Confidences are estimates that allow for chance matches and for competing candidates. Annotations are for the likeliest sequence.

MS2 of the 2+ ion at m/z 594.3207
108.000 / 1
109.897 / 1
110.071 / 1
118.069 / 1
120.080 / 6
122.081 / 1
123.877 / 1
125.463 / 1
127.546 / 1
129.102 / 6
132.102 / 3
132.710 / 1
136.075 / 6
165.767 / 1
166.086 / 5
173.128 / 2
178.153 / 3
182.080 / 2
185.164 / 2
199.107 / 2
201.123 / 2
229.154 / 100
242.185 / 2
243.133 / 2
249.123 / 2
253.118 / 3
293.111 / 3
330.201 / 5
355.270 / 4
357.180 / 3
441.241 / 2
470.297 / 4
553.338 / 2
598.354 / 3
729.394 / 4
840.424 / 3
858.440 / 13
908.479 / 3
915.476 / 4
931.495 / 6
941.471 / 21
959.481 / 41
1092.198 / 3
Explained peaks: y1+ +L at 132.102; y2+ +P at 229.154; y3+ +T at 330.201; b2+ +KL at 242.185; b3+ +L at 355.270; b4+ +D at 470.297; b5+ +Q at 598.354; b6+ +M at 729.394; b7+ +E at 858.440; b8+ +T at 959.481; b7-H2O+ at 840.424; b8-H2O+ at 941.471; internal-TP at 199.107
Peptide call: KLLDQMETPL (0.99)
Mods: none
Calculated monoisotopic mass: 1186.6268 Da
Mass error: +0.1 ppm
Share of listed intensity explained: 72%
Bonds covered: 8 of 9
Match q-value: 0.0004
Source protein: Cathepsin G (CTSG, P08311)
Residues: 246-255
Observed mass: 1186.627 Da
Residues the ladder does not order: K1-L2

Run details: Recorded for this sample: organism: Homo sapiens infected with Mycobacterium bovis BCG; strain: THP-1; material: macrophage-like cells (PMA-differentiated); treatment: infection with BCG-GFP; extract: HLA class I-bound peptides (W6/32 immunoprecipitation); fraction: pooled odd HPLC fractions. The workflow contained no protease digestion step. Note that the instrument was Orbitrap Fusion Lumos.